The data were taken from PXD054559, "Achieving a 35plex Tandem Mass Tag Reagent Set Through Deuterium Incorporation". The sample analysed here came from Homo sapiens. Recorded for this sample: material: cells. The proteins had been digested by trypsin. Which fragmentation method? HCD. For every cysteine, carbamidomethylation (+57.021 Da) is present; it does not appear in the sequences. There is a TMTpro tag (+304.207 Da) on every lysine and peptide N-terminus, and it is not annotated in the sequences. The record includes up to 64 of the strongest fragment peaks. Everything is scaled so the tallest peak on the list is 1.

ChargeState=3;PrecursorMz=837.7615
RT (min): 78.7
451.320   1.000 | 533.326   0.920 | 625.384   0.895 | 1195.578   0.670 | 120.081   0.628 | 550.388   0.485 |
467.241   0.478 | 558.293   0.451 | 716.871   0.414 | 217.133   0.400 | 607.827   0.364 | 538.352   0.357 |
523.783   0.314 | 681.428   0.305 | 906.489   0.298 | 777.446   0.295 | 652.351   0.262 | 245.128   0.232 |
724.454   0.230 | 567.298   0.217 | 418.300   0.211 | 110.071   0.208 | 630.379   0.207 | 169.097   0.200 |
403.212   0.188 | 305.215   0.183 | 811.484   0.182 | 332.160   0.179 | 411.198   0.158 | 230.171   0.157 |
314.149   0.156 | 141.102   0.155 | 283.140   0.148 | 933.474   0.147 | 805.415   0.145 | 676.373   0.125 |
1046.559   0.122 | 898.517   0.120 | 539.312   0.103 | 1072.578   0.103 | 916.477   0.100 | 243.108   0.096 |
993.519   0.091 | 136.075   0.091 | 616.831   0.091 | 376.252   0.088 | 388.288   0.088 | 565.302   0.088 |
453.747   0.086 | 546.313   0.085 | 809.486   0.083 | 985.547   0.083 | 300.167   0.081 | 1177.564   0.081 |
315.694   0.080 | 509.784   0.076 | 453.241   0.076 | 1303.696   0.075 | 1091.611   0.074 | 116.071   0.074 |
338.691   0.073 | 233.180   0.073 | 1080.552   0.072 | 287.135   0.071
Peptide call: LDPFESSDPFSSSSVSSK
Confidence: 99%
Not ruled out: none close
Error: -1.9 ppm
Share of listed intensity explained: 53%
Bond coverage: 16 of 17
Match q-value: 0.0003
Protein: Epidermal growth factor receptor substrate 15-like 1 (EPS15L1, Q9UBC2)
Species: Homo sapiens
Order not shown by the fragments: P9-F10
Peak assignments:
451.320 → y1
533.326 → b2
625.384 → y3
1195.578 → b8
120.081 → imm F
217.133 → int. PF-CO
538.352 → y2
906.489 → b5
777.446 → b4
245.128 → int. PF
724.454 → y4
418.300 → b1
630.379 → b3
305.215 → intact tag
811.484 → y5
332.160 → int. PFS
314.149 → int. PFS-H2O
898.517 → y6
1072.578 → y8
993.519 → b6
985.547 → y7
1177.564 → b8-H2O
1080.552 → b7